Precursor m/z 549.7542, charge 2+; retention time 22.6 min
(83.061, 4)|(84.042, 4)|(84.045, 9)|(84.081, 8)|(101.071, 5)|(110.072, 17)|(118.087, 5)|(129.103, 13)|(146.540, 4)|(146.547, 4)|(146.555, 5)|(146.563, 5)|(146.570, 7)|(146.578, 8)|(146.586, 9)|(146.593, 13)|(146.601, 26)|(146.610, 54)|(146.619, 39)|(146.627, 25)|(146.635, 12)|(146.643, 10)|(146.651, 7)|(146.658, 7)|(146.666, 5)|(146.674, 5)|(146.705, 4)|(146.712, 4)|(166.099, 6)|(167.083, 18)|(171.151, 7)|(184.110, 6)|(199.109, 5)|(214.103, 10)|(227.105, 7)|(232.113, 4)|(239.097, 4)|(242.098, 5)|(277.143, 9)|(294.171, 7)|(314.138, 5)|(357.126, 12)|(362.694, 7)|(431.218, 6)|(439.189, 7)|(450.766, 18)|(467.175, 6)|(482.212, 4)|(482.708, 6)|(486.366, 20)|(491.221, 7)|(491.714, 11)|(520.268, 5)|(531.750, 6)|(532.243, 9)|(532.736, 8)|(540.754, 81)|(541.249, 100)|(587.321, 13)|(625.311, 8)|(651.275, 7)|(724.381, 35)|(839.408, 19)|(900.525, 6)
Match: QMDHRPESV
Est. probability: 0.99
Other contenders: none close
Modifications: none | Theoretical neutral mass: 1097.4924 Da | Error: +1.3 ppm | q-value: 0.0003 | Organism: Homo sapiens | Neutral mass: 1097.494 Da | Residues whose order the peaks leave open: Q1-M2, P6-S8
Peak annotations:
118.087	y1
431.218	y4
587.321	y5
724.381	y6
362.694	y6(2+)
839.408	y7
491.221	b8(2+)
242.098	b2-H2O
357.126	b3-H2O
651.275	b5-NH3
439.189	b7-NH3(2+)
482.212	b8-H2O(2+)
482.708	b8-NH3(2+)
101.071	a1
232.113	a2
540.754	prec-H2O(2+)
541.249	prec-NH3(2+)
199.109	int. PE-CO
227.105	int. PE
294.171	int. HR
314.138	int. PES
520.268	int. HRPE
84.045	immonium E-H2O
110.072	immonium H

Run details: The biological source of the sample is Homo sapiens. Recorded for this sample: run type: fraction series; strain: SK-N-MC expressing HLA-A*02:01; material: cells; health: Ewing sarcoma; treatment: interferon gamma; dose: 100 IU/mL; time: 24 h; extract: HLA class I peptides (bb7.2 immunoprecipitation); fraction: 9. Enzyme: none (no digestion step). Acquired on Orbitrap Fusion with HCD.